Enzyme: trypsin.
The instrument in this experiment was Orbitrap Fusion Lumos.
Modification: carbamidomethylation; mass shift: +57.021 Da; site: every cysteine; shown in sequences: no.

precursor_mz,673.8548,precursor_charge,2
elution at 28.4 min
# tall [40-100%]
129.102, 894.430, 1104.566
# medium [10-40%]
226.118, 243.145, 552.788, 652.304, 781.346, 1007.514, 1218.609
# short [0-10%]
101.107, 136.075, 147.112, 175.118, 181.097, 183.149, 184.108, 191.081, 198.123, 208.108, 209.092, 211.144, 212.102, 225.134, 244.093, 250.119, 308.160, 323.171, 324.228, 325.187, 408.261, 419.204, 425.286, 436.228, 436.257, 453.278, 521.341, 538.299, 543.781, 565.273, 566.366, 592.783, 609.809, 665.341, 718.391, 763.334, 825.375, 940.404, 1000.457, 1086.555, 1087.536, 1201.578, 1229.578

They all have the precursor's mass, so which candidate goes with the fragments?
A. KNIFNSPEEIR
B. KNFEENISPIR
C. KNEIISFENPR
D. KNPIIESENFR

Candidate D: KNPIIESENFR.

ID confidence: 0.99
Peak identities: 101.107 = a1 | 175.118 = y1 | 183.149 = internal PI-CO | 184.108 = internal NP-CO | 211.144 = internal PI | 212.102 = internal NP | 225.134 = b2-H2O | 226.118 = b2-NH3 | 243.145 = b2 | 244.093 = internal EN | 323.171 = b3-NH3 | 324.228 = internal PII | 325.187 = internal NPI | 419.204 = y3-NH3 | 425.286 = a4 | 436.228 = y3 | 436.257 = b4-NH3 | 453.278 = b4 | 543.781 = y9-H2O(2+) | 552.788 = y9(2+) | 565.273 = y4 | 566.366 = b5 | 609.809 = y10(2+) | 652.304 = y5 | 665.341 = precursor-NH3(2+) | 763.334 = y6-H2O | 781.346 = y6 | 894.430 = y7 | 1007.514 = y8 | 1086.555 = y9-H2O | 1087.536 = y9-NH3 | 1104.566 = y9 | 1201.578 = y10-NH3 | 1218.609 = y10